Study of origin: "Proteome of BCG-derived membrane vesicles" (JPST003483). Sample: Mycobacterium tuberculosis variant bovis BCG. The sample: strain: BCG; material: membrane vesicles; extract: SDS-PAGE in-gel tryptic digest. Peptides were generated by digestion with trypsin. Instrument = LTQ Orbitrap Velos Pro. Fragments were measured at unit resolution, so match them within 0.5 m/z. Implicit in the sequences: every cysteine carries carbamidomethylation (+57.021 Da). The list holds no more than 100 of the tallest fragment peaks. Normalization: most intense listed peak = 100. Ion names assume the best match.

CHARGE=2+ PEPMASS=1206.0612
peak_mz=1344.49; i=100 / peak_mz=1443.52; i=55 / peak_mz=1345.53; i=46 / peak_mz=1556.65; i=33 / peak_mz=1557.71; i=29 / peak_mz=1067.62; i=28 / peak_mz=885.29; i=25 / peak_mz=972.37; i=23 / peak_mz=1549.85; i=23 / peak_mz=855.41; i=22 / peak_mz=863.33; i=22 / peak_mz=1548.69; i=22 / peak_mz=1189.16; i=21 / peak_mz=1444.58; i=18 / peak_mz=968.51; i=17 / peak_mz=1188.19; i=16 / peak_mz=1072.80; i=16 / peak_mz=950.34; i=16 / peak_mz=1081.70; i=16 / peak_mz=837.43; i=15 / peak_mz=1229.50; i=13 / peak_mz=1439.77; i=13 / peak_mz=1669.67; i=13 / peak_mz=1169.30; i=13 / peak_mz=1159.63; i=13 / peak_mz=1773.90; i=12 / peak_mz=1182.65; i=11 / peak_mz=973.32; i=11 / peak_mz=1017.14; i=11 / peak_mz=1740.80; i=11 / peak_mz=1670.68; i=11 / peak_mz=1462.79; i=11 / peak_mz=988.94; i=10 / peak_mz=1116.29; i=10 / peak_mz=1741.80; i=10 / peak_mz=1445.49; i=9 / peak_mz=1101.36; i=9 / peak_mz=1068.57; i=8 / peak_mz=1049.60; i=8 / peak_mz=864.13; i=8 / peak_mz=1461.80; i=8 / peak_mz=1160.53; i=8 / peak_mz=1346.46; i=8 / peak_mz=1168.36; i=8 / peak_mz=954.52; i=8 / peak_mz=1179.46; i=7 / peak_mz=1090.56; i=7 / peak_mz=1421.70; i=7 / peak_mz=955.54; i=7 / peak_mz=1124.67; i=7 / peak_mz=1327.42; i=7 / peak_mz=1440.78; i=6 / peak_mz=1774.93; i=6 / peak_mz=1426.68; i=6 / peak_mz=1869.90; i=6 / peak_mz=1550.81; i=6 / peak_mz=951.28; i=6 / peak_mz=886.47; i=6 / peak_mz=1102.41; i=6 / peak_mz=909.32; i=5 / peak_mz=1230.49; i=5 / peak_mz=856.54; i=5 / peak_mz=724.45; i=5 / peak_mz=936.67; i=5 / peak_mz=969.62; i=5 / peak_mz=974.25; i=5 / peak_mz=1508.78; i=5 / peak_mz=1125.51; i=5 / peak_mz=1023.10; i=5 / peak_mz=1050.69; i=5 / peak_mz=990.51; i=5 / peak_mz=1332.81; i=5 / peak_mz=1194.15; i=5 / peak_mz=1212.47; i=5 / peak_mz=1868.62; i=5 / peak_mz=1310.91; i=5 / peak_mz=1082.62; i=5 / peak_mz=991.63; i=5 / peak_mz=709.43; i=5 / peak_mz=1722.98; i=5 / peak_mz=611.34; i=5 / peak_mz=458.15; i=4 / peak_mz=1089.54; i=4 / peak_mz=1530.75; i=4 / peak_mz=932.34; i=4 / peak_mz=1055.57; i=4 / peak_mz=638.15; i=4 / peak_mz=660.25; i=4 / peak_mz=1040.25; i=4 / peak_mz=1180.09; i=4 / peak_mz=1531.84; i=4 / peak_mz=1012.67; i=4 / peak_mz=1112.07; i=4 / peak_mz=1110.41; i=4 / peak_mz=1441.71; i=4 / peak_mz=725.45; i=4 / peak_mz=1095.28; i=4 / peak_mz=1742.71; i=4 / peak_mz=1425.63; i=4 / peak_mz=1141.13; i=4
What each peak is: y5 458.15; y7 660.25; y9 885.29; y10 972.37; y11 1101.36; y12 1229.50; y13 1344.49; y14 1443.52; y15 1556.65; y16 1669.67; y17 1740.80; b9 855.41; b10 968.51; b11 1067.62; b12 1182.65; b14 1439.77; y12-NH3 1212.47; y13-NH3 1327.42; b8-H2O 724.45; b9-H2O 837.43; b11-H2O 1049.60; b14-H2O 1421.70; b15-H2O 1508.78; b9 M+1 856.54; y9 M+1 886.47; b10 M+1 969.62; y10 M+1 973.32; b11 M+1 1068.57; y11 M+1 1102.41; y12 M+1 1230.49; y13 M+1 1345.53; b14 M+1 1440.78; y14 M+1 1444.58; y15 M+1 1557.71; y16 M+1 1670.68; y17 M+1 1741.80
Match: ITGSALQALLVDQESPQSDGESSG and a sodium ion in place of a proton (+21.982 Da), position not fixed by the fragments
How sure: 90%
Protein: Proteasome subunit alpha (prcA, P9WHU1)
Residues: 225-248
Neutral mass: 2410.108 Da